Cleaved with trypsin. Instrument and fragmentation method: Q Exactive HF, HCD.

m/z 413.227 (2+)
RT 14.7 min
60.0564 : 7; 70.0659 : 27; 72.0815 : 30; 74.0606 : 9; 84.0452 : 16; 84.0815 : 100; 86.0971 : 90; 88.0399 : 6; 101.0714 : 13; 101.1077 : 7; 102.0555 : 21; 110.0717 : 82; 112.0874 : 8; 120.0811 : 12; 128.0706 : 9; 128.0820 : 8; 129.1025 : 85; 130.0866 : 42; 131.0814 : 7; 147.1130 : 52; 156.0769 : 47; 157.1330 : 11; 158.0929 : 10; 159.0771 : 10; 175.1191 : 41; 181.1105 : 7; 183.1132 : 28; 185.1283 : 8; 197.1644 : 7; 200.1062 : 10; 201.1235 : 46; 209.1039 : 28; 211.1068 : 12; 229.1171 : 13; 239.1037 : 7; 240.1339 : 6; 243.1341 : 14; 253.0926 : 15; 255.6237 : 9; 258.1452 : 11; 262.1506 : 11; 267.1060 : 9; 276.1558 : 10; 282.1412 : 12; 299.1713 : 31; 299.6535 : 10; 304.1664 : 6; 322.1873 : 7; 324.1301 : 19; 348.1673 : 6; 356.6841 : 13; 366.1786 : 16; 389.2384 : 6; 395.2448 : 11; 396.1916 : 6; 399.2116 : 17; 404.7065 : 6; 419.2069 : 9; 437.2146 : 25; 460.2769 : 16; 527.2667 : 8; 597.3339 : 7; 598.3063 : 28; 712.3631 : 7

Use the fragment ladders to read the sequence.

Precursor neutral mass is 824.439 Da (m/z 413.227, charge state 2+).

y fragments, read from the C-terminus, starting with one water and one proton (19.018):
y1 147.1130: +128.0952 = K
y2 276.1558: +129.0428 = E
y3 389.2384: +113.0826 = L/I
y4 460.2769: +71.0385 = A
y5 597.3339: +137.0570 = H
y6 712.3631: +115.0292 = D
Last y -> MH+ (whole peptide): 113.08 = L/I

b ions, from the N-terminus, starting at a proton (1.007):
b2 229.1171: +228.1098 = a gap that could be D + L/I, or E + V, or M + P
b3 366.1786: +137.0615 = H
b4 437.2146: +71.0360 = A
From: last b ion; to: whole peptide (MH+ - H2O); difference: 370.22 = a gap that this step does not resolve

Result: LDHAIEK, 824.439 Da (calculated). Caveat: nothing in these steps tells L from I.

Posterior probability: 95%
Matched peaks: 147.1130 [y1] | 276.1558 [y2] | 389.2384 [y3] | 460.2769 [y4] | 597.3339 [y5] | 299.1713 [y5^2] | 712.3631 [y6] | 356.6841 [y6^2] | 229.1171 [b2] | 366.1786 [b3] | 437.2146 [b4] | 129.1025 [y1-18] | 130.0866 [y1-17] | 258.1452 [y2-18] | 211.1068 [b2-18] | 348.1673 [b3-18] | 419.2069 [b4-18] | 201.1235 [a2] | 322.1873 [internal HAI] | 324.1301 [internal DHA] | 84.0452 [imm. E-18] | 84.0815 [imm. K-17] | 86.0971 [imm. L/I] | 88.0399 [imm. D] | 101.1077 [imm. K] | 102.0555 [imm. E] | 110.0717 [imm. H]